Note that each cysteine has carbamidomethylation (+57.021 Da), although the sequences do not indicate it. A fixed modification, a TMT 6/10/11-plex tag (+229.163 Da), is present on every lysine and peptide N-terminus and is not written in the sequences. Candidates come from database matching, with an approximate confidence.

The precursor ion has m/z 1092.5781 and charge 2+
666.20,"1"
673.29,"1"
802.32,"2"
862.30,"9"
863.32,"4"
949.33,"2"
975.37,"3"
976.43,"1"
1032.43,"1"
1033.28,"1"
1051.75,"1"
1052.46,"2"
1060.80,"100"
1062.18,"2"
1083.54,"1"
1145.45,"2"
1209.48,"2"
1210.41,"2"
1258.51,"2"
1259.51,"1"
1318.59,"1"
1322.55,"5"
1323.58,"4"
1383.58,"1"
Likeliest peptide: LAMQEFM[Oxidation]ILPVGAESFR
Estimated confidence: fairly confident
Other candidates: n/a
PTMs: oxidation on M7 | Molecular formula: C96[13C]4H159N22[15N]O27S2 | Backbone bonds with an ion: 6 of 16 | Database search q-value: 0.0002 | Protein: Gamma-enolase (ENO2, P09104) | Organism: Homo sapiens
Interpreted peaks:
mz,ion
862.30,y8
1322.55,b9
1323.58,b9 isotope
863.32,y8 isotope
975.37,y9
802.32,b5
949.33,b6
1209.48,b8
1210.41,b8 isotope
976.43,y9 isotope
666.20,y6
673.29,b4

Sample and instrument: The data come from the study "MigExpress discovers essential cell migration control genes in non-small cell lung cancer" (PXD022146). The sample was obtained from Homo sapiens. Recorded for this sample: material: cultured cells (cell lysate); medium: RPMI with 10% FBS. Enzymatic digestion was performed using trypsin. Note that the data were acquired on Orbitrap Fusion Lumos with CID fragmentation. Low-resolution MS/MS; allow 0.5 m/z on fragment masses.